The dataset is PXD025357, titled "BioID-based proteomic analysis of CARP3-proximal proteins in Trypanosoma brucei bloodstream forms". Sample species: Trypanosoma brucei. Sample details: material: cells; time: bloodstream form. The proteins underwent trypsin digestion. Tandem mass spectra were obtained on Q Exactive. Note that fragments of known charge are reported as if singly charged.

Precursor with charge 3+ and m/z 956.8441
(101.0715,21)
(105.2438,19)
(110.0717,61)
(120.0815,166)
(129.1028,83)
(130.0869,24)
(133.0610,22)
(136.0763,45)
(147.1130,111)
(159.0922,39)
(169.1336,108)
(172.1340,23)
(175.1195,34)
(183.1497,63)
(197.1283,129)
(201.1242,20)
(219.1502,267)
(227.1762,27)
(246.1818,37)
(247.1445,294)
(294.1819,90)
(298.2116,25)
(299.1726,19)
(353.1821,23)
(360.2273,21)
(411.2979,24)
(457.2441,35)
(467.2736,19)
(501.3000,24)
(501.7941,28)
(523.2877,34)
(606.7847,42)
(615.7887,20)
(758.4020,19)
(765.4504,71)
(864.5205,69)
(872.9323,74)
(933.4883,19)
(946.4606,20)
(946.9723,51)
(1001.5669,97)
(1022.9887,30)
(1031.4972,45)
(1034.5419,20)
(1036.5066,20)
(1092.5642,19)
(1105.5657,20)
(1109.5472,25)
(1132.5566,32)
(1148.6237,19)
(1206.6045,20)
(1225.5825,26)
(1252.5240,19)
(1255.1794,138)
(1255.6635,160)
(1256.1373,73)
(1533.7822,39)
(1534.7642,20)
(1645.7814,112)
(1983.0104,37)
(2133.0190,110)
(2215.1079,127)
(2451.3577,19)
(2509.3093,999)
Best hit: FVIPPVYASESNTTTLFHVFSTALVK
Certainty: highly likely
Calculated mass: 2867.5109 Da
Precursor mass error: -0.2 ppm
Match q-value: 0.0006
Protein: tRNA 4-demethylwyosine synthase (AdoMet-dependent) (Tb07.21H15.230, Q57XT3)
Position in protein: 263-288
Organism: Trypanosoma brucei
Stretches of unproven order: F1-V2, P5-L16, F20-L24
Assigned peaks: 110.0717 [immonium H], 120.0815 [immonium F], 129.1028 [y1-18], 130.0869 [y1-17], 136.0763 [immonium Y], 147.1130 [y1], 169.1336 [internal-PV-28], 197.1283 [internal-PV], 219.1502 [a2], 246.1818 [y2], 247.1445 [b2], 294.1819 [internal-PPV], 360.2273 [b3], 457.2441 [internal-PPVY], 501.3000 [y9(2+)], 765.4504 [y7], 864.5205 [y8], 1001.5669 [y9], 1148.6237 [y10], 1206.6045 [y22(2+)], 2509.3093 [y23]